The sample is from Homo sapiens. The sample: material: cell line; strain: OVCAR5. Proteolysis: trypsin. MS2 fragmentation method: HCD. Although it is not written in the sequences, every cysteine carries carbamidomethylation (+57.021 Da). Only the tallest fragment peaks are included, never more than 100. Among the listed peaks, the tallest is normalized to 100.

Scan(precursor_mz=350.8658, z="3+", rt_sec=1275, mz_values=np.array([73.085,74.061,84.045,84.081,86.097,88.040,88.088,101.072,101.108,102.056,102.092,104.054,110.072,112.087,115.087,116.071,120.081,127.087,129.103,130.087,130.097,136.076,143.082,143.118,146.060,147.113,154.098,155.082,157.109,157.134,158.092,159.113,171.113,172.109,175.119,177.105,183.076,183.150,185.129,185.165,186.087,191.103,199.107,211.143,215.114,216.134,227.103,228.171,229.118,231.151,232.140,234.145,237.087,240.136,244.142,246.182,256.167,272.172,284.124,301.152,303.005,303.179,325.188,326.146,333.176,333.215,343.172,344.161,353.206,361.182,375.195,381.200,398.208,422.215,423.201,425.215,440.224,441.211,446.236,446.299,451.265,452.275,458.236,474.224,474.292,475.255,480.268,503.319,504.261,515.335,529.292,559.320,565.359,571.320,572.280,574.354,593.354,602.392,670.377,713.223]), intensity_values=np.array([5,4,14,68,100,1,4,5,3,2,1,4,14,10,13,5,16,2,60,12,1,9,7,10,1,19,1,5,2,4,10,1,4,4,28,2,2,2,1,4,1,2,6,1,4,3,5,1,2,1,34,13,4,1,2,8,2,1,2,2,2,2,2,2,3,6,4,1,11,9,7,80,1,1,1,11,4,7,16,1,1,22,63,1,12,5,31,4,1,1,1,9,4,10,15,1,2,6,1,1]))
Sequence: RSHVLPEGR, near certain, 99%
Calculated monoisotopic mass: 1049.5730 Da
Error: +2.4 ppm
Intensity explained: 53%
Bonds covered: 7 of 8
Taxon: Homo sapiens
Residues the ladder does not order: R1-S2
Ions assigned:
immonium E-H2O: 84.05
immonium L/I: 86.10
immonium E: 102.06
immonium H: 110.07
immonium R-NH3: 112.09
y1-H2O: 157.11
y1-NH3: 158.09
y1: 175.12
int. LP-CO: 183.15
b3++: 191.10
int. PE-CO: 199.11
int. LP: 211.14
y2-NH3: 215.11
int. PE: 227.10
y2: 232.14
b2: 244.14
int. PEG: 284.12
y3-H2O: 343.17
y3-NH3: 344.16
a3: 353.21
y3: 361.18
b3: 381.20
y4-H2O: 440.22
y4-NH3: 441.21
a4: 452.28
y4: 458.24
b4: 480.27
a5: 565.36
y5: 571.32
b5: 593.35